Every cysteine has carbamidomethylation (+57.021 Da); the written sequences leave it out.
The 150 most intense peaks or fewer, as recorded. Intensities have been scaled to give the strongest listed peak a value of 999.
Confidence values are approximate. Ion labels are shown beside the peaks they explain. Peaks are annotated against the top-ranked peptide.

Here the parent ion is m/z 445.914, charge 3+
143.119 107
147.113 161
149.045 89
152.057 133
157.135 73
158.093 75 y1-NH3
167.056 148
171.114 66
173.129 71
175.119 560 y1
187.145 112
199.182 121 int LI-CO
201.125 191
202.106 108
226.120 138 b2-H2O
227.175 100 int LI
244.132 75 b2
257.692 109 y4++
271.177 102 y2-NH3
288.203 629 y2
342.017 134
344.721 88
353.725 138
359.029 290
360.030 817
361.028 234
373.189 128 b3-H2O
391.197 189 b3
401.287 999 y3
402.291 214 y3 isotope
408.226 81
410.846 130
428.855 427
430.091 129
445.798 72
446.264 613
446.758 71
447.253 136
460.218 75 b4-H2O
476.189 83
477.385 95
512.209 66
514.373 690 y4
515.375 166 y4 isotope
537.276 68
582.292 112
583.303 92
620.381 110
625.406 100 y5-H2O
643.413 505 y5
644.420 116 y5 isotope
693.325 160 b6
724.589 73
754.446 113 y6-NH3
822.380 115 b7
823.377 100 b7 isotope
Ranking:
* DKFSSQELILR [0.99]
Bonds covered: 7 of 10
From protein: Protein-glutamine gamma-glutamyltransferase E (TGM3, Q08188)
Organism: Homo sapiens

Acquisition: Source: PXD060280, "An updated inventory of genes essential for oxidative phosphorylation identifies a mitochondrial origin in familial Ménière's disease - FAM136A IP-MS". organism=Homo sapiens. Digestion of the proteins employed trypsin. Instrument used: Orbitrap Exploris 480. Fragmentation used: HCD.